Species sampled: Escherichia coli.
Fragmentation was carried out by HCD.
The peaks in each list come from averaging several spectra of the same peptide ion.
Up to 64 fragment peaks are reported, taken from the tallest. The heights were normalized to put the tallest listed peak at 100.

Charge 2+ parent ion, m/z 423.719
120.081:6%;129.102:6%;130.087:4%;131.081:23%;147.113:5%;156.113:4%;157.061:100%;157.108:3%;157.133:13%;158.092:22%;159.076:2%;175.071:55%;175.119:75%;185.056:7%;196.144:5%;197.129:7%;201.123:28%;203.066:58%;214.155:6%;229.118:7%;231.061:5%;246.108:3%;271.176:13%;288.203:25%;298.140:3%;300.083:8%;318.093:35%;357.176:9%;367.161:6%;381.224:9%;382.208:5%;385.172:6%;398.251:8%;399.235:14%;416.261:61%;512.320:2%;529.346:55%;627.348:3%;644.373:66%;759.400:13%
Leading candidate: SDDIQIR (prob. 99%)
Modified residues: none
Molecular formula: C34H59N11O14
Theoretical neutral mass: 845.4243 Da
Explained intensity: 73%
Bond coverage: 6 of 6
Matched peaks: 157.108 y(1)-H2O, 158.092 y(1)-NH3, 175.071 a(2), 175.119 y(1), 185.056 b(2)-H2O, 201.123 internal DI-CO, 203.066 b(2), 229.118 internal DI, 231.061 internal DD, 271.176 y(2)-NH3, 288.203 y(2), 300.083 b(3)-H2O, 318.093 b(3), 357.176 internal DIQ, 398.251 y(3)-H2O, 399.235 y(3)-NH3, 416.261 y(3), 512.320 y(4)-NH3, 529.346 y(4), 627.348 y(5)-NH3, 644.373 y(5), 759.400 y(6)